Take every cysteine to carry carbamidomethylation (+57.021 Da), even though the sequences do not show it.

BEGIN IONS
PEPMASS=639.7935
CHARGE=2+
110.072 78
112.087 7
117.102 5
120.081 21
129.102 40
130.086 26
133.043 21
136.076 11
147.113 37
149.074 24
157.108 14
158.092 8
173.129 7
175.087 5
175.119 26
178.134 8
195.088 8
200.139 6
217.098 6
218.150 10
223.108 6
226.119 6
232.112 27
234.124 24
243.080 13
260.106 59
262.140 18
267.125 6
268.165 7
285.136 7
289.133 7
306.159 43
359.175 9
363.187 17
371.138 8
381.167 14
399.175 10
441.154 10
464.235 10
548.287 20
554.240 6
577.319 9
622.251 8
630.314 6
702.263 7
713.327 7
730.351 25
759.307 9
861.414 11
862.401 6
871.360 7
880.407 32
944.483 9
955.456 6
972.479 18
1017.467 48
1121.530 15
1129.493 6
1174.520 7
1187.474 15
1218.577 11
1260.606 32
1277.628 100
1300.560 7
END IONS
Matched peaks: 147.113: y1, 262.140: y2, 363.187: y3, 464.235: y4, 577.319: y5, 880.407: y8, 1017.467: y9, 399.175: b3, 702.263: b6, 129.102: y1-H2O, 130.086: y1-NH3, 862.401: y8-H2O, 381.167: b3-H2O, 234.124: a2, 441.154: HGMD internal, 110.072: imm H, 120.081: imm F
Candidate peptides:
#1 NFHGMDLTTDK 0.99
Calculated monoisotopic mass: 1277.5710 Da
Precursor mass error: +1.1 ppm
Intensity explained: 37%
Backbone bonds with an ion: 7 of 10
Protein: Small ribosomal subunit protein eS1 (Q95V35)
Protein's organism: Spodoptera frugiperda
Measured neutral mass: 1277.572 Da
Specificity: one end was not made by the enzyme

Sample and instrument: The study covers Spodoptera frugiperda and Trichoplusia ni. Sample conditions: strain: Sf21; material: cells; extract: tryptic peptides, high pH reversed-phase prefractionated; method: MaxQuant Andromeda peak list, HCD FTMS. The proteins were cleaved with trypsin. Fragment m/z values are singly charged equivalents where a charge could be assigned, and as recorded otherwise.